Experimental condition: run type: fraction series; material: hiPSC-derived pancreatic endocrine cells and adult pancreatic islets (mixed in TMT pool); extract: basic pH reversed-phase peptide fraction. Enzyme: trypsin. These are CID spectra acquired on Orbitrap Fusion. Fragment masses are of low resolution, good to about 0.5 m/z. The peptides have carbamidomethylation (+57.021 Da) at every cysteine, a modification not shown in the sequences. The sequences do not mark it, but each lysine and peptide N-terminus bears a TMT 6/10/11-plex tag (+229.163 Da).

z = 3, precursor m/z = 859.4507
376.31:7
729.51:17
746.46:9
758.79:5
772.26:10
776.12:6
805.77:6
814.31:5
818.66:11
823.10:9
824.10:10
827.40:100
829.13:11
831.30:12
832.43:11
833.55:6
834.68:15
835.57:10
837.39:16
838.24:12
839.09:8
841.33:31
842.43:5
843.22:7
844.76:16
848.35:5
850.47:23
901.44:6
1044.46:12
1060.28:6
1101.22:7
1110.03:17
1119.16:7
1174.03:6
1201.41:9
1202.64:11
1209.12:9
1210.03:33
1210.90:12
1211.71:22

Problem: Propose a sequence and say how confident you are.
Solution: QCEETIEQLRAENQELK (prob. 0.99)

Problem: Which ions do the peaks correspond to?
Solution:
ion	m/z
y1+	376.31
y10++ or y4-NH3+	729.51
y4+	746.46
b10++	758.79
b4+	776.12
y12-H2O++	841.33
y13++	901.44
b15++	1044.46
y16++	1110.03

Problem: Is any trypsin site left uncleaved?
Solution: No cut occurred after R10, so the count is 1.

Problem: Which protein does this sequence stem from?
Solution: Zinc finger CCHC domain-containing protein 8 (ZCCHC8, Q6NZY4), residues 55 to 71.

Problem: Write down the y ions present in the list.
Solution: y1, y4, y13 and y16.

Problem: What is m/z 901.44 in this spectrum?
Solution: The peak at m/z 901.44 is the ion y13++, which here means the last 13 residues (TIEQLRAENQELK), charge 2+.